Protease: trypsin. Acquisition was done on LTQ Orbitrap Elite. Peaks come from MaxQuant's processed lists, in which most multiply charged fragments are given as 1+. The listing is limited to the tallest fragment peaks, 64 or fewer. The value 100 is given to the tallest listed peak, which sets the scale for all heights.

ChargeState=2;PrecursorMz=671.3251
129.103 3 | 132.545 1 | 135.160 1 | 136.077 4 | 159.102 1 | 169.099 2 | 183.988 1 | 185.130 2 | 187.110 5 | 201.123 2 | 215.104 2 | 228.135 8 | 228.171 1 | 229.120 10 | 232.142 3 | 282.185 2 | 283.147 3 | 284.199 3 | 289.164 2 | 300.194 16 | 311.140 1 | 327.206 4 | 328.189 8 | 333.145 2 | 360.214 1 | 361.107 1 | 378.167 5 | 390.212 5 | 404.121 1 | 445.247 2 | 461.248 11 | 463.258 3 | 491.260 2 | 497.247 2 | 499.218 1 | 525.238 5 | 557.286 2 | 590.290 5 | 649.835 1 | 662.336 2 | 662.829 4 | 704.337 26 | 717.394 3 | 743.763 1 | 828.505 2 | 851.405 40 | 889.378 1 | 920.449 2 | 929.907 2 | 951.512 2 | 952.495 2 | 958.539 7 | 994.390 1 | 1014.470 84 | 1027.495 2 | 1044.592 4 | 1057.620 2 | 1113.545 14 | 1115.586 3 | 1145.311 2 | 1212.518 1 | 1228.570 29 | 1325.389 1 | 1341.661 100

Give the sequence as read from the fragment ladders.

Neutral precursor mass: 1340.636 Da, from m/z 671.3251 at charge 2+.

y ladder, read from the C-terminal end, beginning with water plus a proton (19.018):
y2 232.142: +213.124 = a gap that fits G + R, or N + V (order open)
y3 289.164: +57.022 = G
y4 390.212: +101.048 = T
y5 461.248: +71.036 = A
y6 590.290: +129.042 = E
y7 704.337: +114.047 = N
y8 851.405: +147.068 = F
y9 1014.470: +163.065 = Y
y10 1113.545: +99.075 = V
y11 1228.570: +115.025 = a gap consistent with D
Remaining mass between the last y ion and MH+: 113.07 = L/I

Stepping through the b ions from the N-terminus, beginning from a proton (1.007):
b2 229.120: +228.113 = a gap that fits D + L/I, or E + V, or M + P (order open)
b3 328.189: +99.069 = V

Result: L[115.025]VYFNEATG[213.124], incomplete where a mass is shown. Each L may be isoleucine.

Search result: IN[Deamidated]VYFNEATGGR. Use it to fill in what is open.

115.025: N[Deamidated], 115.027 by calculation
213.124: GR, 213.123 by calculation
Total: 1340.636 Da calculated, 1340.636 Da from the precursor.

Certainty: 0.99
Fragment annotation: 136.08 -> immonium Y, 187.11 -> N[Deamidated]V-CO internal, 201.12 -> a(2), 215.10 -> N[Deamidated]V internal, 229.12 -> b(2), 232.14 -> y(2), 283.15 -> YF-CO internal, 289.16 -> y(3), 300.19 -> a(3), 311.14 -> YF internal, 328.19 -> b(3), 378.17 -> N[Deamidated]VY internal, 390.21 -> y(4), 461.25 -> y(5), 525.24 -> N[Deamidated]VYF internal, 590.29 -> y(6), 704.34 -> y(7), 851.41 -> y(8), 1014.47 -> y(9), 1113.55 -> y(10), 1228.57 -> y(11), 1341.66 -> parent